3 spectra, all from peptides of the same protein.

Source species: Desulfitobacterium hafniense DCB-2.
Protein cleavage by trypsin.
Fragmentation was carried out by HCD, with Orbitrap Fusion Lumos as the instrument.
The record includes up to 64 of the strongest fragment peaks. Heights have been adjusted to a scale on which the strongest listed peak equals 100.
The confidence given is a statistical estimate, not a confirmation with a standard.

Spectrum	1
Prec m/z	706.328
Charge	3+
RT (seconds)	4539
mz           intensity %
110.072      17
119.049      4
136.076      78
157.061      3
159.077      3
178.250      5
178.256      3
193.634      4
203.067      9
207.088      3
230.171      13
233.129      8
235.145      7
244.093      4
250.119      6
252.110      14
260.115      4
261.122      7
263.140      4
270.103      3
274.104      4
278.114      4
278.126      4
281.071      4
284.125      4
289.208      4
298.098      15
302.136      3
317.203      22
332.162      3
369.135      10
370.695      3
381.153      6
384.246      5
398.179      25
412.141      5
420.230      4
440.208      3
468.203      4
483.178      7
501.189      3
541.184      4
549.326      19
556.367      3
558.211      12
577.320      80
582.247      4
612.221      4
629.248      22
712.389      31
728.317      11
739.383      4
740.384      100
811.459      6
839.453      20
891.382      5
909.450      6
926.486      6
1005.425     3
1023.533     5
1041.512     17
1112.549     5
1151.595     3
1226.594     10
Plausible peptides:
- (+229.16)-SPYYVSDANYVAC(+57.02)HNQ [0.99]
Interpreted peaks:
H immonium 110.07
Y immonium 136.08
internal SD 203.07
intact tag 230.17
internal YV-CO 235.15
y2-NH3 244.09
internal NY-CO 250.12
internal HN 252.11
y2 261.12
internal YV 263.14
internal C(+57.02)H-CO 270.10
internal SDA 274.10
internal NY 278.11
internal VSD-H2O 284.13
a1 289.21
internal C(+57.02)H 298.10
internal VSD 302.14
b1 317.20
internal AC(+57.02)H 369.14
y3-NH3 381.15
y3 398.18
internal C(+57.02)HN 412.14
internal VAC(+57.02)H 468.20
internal AC(+57.02)HN 483.18
y4-NH3 541.18
a3 549.33
y4 558.21
b3 577.32
y5-NH3 612.22
y5 629.25
a4 712.39
y6 728.32
b4 740.38
a5 811.46
b5 839.45
y7 891.38
b6 926.49
y8 1005.43
b7 1041.51
b8 1112.55
b9 1226.59

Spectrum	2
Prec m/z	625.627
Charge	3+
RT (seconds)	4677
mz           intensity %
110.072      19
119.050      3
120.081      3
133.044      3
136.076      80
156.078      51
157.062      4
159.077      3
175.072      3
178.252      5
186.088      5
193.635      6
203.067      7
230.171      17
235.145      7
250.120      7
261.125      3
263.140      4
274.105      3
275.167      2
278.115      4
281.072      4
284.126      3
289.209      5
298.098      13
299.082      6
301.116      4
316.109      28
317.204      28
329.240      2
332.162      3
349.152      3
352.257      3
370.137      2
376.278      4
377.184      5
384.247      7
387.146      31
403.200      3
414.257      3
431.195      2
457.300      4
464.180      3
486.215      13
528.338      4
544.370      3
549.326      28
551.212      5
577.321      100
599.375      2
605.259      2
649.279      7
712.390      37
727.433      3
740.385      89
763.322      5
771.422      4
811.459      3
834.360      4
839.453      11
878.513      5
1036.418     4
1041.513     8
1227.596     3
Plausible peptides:
- (+229.16)-SPYYVSDANYVAC(+57.02)H [0.99]
Interpreted peaks:
H immonium 110.07
C(cam) immonium 133.04
Y immonium 136.08
y1 156.08
internal SD-CO 175.07
internal AN 186.09
internal SD 203.07
intact tag 230.17
internal YV-CO 235.15
internal NY-CO 250.12
internal PY 261.13
internal YV 263.14
internal SDA 274.11
internal NY 278.12
a1 289.21
y2-H2O 298.10
internal DAN 301.12
y2 316.11
b1 317.20
internal ANY 349.15
internal NYV 377.18
y3 387.15
b2 414.26
internal DANY 464.18
y4 486.22
a3 549.33
b3 577.32
y5 649.28
a4 712.39
b4 740.39
y6 763.32
a5 811.46
y7 834.36
b5 839.45
y9 1036.42
b7 1041.51

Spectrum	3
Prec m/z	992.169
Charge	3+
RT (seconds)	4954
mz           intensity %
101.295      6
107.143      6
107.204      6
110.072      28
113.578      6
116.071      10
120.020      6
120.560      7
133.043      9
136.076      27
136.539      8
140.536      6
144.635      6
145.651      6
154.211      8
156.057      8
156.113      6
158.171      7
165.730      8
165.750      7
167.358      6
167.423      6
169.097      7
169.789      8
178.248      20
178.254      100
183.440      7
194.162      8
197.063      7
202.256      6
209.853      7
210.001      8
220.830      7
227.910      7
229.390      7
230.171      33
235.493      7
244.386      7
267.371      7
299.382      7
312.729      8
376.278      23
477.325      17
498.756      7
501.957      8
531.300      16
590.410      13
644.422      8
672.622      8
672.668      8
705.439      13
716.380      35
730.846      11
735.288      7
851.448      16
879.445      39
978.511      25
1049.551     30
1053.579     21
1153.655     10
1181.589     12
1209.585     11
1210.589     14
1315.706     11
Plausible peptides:
- (+229.16)-VSDANYVAC(+57.02)HNQAYVGQYDLTK(+229.16) [0.99]
Interpreted peaks:
H immonium 110.07
C(cam) immonium 133.04
Y immonium 136.08
intact tag 230.17
y1 376.28
y2 477.33
b3 531.30
y3 590.41
y4 705.44
b5 716.38
b11++ 730.85
a6 851.45
b6 879.45
b7 978.51
b8 1049.55
y7 1053.58
a9 1181.59
b9 1209.59
b9 M+1 1210.59
y9 1315.71

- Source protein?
  Pyruvate:ferredoxin oxidoreductase (Dhaf_0054, B8FY18).

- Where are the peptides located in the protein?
  SPYYVSDANYVACH (475-488), SPYYVSDANYVACHNQ (475-490), VSDANYVACHNQAYVGQYDLTK (479-500).

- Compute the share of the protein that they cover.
  Out of 1176 residues, 26; that is 2%.